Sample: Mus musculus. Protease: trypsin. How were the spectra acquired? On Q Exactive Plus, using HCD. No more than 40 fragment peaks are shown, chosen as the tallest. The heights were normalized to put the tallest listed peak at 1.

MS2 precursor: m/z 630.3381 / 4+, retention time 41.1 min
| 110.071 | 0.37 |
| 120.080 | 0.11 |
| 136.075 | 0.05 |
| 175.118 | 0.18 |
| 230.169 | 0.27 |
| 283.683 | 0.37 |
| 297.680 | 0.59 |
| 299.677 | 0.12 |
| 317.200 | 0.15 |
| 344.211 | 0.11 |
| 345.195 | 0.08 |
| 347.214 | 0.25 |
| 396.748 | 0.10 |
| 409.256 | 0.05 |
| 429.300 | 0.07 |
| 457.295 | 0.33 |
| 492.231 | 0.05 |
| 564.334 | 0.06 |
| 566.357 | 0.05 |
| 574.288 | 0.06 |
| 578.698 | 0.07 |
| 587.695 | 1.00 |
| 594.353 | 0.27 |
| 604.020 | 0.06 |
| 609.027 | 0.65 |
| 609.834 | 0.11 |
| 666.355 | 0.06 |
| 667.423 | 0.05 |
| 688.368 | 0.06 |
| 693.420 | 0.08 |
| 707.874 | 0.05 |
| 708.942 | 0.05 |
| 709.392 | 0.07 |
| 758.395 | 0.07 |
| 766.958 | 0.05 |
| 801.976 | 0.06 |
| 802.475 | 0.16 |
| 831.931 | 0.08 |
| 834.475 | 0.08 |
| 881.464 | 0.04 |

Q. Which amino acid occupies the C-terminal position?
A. Arginine (R)

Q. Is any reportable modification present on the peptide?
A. Yes. To report: a TMT 6/10/11-plex tag on the N-terminus, oxidation on M8 and a TMT 6/10/11-plex tag on K16.

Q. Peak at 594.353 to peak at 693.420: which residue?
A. Spacing 99.067 -> valine (V), residue mass 99.068.

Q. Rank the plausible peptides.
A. [+229.1629]-NLHVVFTM[+15.9949]NPSSEGLK[+229.1629]DR (almost certain, 99%)

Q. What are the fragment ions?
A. 110.071 = immonium H; 120.080 = immonium F; 175.118 = y1; 230.169 = tag ion; 297.680 = b3(2+); 344.211 = b1; 345.195 = y7(3+); 347.214 = b4(2+); 396.748 = b5(2+); 409.256 = y5(2+); 429.300 = a2; 457.295 = b2; 566.357 = a3; 594.353 = b3; 666.355 = y10(2+); 693.420 = b4

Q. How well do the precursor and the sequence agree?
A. The mass error is -7.2 ppm, as the calculated m/z is 630.3427.

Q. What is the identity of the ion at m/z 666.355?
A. The peak at m/z 666.355 is y10(2+): the last 10 residues (NPSSEGLKDR), charge 2+.